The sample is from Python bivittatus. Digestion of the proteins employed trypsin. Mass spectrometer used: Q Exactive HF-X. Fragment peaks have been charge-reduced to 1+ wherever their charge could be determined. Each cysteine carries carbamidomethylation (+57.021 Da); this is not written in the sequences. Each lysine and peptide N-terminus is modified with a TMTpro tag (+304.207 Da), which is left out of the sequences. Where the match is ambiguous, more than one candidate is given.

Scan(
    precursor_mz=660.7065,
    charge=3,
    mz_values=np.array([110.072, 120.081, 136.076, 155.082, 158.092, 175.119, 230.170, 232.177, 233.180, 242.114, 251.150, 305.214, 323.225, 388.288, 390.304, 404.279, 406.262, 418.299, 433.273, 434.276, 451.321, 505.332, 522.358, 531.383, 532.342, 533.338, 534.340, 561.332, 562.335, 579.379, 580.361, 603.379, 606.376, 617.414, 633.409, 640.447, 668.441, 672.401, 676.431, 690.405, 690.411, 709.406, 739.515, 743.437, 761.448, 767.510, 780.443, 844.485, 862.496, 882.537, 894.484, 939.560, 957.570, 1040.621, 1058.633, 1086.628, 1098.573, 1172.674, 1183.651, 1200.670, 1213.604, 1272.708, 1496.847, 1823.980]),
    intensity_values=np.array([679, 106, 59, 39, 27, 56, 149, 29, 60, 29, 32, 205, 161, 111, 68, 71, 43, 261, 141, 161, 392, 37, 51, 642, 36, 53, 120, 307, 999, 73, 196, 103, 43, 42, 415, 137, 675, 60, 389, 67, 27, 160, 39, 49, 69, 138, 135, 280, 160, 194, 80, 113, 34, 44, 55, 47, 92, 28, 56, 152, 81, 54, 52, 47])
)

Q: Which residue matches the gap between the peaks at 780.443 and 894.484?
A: The peaks are 114.041 apart, matching asparagine (N) with residue mass 114.043.

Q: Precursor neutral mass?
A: The neutral mass is 1979.098 Da, from (m/z − 1.00728) × 3.

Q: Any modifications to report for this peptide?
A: Yes, report deamidation on N5.

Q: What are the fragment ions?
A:
y1: 451.321
y2: 580.361
y3: 709.406
y4: 780.443
y5: 894.484
y7: 1098.573
y8: 1213.604
b1: 418.299
b2: 531.383
b3: 668.441
b4: 767.510
b5: 882.537
b6: 939.560
b7: 1086.628
b8: 1200.670
b8-NH3: 1183.651
a1: 390.304
a3: 640.447
a4: 739.515
a7: 1058.633
a8: 1172.674
LH internal: 251.150
immonium H: 110.072
immonium F: 120.081
cleaved tag: 305.214

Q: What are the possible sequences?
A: {"ILHVN(deam)GFNAEEK": 0.99}

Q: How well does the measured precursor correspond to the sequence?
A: From the calculated m/z, 660.7064, an error of +0.2 ppm follows.

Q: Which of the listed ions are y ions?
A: y1, y2, y3, y4, y5, y7 and y8.